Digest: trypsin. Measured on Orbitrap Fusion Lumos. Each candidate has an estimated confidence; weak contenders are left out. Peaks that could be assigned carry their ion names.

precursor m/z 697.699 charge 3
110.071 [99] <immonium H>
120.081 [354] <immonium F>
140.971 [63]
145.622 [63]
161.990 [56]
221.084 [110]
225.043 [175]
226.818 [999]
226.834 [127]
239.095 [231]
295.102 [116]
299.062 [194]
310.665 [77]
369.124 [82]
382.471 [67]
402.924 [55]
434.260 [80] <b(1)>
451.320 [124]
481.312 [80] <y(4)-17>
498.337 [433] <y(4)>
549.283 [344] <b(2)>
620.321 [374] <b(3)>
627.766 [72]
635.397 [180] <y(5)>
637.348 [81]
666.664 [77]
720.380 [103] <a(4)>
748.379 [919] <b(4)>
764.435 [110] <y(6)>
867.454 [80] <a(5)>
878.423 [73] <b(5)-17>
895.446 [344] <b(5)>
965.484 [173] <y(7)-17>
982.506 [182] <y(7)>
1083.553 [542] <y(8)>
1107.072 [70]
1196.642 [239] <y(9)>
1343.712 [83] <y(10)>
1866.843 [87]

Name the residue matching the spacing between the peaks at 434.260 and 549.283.
Observed difference: 115.023. Matching residue: aspartate (D). Residue mass: 115.027.

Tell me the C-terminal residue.
Arginine (R).

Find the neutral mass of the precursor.
It comes to 2090.075 Da, via (m/z − 1.00728) × 3.

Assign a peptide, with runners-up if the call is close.
(tmtpro)-EDAQFITW(diox)EHPLIR
Assignment confidence: 90%
Alternative assignments: n/a

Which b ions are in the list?
b1, b2, b3, b4 and b5.